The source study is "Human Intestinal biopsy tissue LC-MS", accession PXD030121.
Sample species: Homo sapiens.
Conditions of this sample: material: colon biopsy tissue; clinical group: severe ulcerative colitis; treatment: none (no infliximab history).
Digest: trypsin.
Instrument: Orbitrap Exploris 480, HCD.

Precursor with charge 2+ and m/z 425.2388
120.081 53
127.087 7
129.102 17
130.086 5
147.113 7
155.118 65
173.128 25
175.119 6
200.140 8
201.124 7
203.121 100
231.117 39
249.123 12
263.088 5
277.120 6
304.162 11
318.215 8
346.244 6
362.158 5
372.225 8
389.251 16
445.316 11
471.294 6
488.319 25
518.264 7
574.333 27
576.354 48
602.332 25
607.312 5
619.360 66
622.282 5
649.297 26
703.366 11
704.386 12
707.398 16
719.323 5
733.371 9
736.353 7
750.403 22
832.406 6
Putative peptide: VMMVAK[+43.0058]K
Certainty: 0.90
Also possible: -
Modified residues: carbamylation on K6
Elemental formula: C36H68N10O9S2
Theoretical neutral mass: 848.4612 Da
Precursor error: +2.2 ppm
Cleavages seen: 6 of 6
Precursor neutral mass: 848.463 Da
Stretches of unproven order: none
Explained peaks:
120.081 53 ?
127.087 7 ?
129.102 17 y1-H2O
130.086 5 y1-NH3
147.113 7 y1
155.118 65 ?
173.128 25 ?
175.119 6 ?
200.140 8 ?
201.124 7 ?
203.121 100 a2
231.117 39 b2
249.123 12 ?
263.088 5 int MM
277.120 6 ?
304.162 11 ?
318.215 8 y2
346.244 6 ?
362.158 5 b3
372.225 8 y3-NH3
389.251 16 y3
445.316 11 ?
471.294 6 y4-NH3
488.319 25 y4
518.264 7 ?
574.333 27 ?
576.354 48 ?
602.332 25 y5-NH3
607.312 5 ?
619.360 66 y5
622.282 5 ?
649.297 26 ?
703.366 11 b6
704.386 12 ?
707.398 16 ?
719.323 5 ?
733.371 9 y6-NH3
736.353 7 ?
750.403 22 y6
832.406 6 ?